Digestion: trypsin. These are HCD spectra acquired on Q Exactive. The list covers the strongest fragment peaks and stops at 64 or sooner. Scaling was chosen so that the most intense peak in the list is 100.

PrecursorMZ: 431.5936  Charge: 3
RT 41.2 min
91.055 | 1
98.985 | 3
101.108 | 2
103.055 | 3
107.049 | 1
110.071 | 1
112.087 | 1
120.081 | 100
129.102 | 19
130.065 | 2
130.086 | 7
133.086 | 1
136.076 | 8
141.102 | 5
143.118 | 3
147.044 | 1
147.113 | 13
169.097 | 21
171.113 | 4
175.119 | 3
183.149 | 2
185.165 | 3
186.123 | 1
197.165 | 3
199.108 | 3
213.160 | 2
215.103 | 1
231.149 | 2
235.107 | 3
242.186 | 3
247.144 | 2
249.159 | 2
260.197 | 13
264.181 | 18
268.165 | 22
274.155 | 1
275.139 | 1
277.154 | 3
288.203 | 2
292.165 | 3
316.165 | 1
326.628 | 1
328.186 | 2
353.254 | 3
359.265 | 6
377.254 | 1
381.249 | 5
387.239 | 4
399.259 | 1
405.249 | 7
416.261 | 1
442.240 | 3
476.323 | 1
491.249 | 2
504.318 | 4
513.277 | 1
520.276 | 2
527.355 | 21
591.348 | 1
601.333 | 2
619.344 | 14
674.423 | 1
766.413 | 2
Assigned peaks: 101.108 a1+, 120.081 immonium F, 129.102 y1-H2O+, 130.086 y1-NH3+, 136.076 immonium Y, 141.102 int PA-CO, 143.118 int AV-CO, 147.113 y1+, 169.097 int PA, 171.113 int AV, 185.165 int LV-CO, 213.160 int LV, 215.103 int VD, 242.186 y2-H2O+, 249.159 int YL-CO, 260.197 y2+, 264.181 y5++, 268.165 int PAV, 274.155 b2-H2O+, 275.139 b2-NH3+, 277.154 int YL, 292.165 b2+, 316.165 int FPA, 328.186 int LVD, 359.265 y3+, 377.254 a3+, 381.249 int PAVL, 387.239 b3-H2O+, 405.249 b3+, 476.323 a4+, 491.249 int YLVD, 504.318 b4+, 527.355 y5+, 591.348 a5+, 601.333 b5-H2O+, 619.344 b5+, 674.423 y6+, 766.413 b6+
Assignment: KYLVDFPAVLK
P(correct): 0.99
Could also be: -
Mods: none | Precursor mass error: +3.8 ppm | Matched intensity: 87% | Backbone bonds with an ion: 8 of 10 | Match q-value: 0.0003 | From protein: AAA+ ATPase domain-containing protein (Cthe_0284, A3DC44) | Residues: 284-294 | Organism: Acetivibrio thermocellus